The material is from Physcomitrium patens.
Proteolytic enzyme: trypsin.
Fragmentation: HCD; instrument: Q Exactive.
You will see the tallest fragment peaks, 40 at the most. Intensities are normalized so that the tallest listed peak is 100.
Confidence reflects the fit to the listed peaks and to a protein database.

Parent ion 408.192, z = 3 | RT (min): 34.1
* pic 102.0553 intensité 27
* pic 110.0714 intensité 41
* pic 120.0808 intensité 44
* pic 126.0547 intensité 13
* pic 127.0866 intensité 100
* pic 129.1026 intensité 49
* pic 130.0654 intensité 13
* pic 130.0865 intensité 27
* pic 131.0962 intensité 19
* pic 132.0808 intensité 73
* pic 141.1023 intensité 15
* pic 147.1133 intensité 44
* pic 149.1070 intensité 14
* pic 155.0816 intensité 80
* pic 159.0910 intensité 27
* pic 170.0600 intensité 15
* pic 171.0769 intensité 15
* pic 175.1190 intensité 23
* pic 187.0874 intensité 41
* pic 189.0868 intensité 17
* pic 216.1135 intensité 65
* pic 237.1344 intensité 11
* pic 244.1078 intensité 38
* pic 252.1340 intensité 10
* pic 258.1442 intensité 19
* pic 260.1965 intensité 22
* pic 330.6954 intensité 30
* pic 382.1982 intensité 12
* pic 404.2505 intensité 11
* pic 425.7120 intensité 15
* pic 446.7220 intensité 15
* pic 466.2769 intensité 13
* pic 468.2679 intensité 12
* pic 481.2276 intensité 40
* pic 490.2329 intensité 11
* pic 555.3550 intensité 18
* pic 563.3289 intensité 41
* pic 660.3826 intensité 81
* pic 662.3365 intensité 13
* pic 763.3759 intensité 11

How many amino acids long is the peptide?
10 amino acid residues.

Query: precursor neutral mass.
The m/z less the proton mass (1.00728), all multiplied by 3, is 1221.554 Da.

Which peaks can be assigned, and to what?
147.11  y1
404.25  y3
662.34  y5
382.20  y6++
425.71  y7++
490.23  y8++
244.11  b2
129.10  y1-H2O
130.09  y1-NH3
258.14  y2-H2O
481.23  y8-H2O++
216.11  a2
102.06  immonium E
159.09  immonium W

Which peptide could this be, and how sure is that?
GWESTEEKEK
Confidence: 99%
Next best: none in contention

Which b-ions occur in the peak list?
b2.

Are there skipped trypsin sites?
Yes, 1: after K8.

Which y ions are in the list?
y1, y3, y5, y6, y7 and y8.

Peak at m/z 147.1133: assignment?
At m/z 147.1133: y1, corresponding to the last residue (K), charge 1+.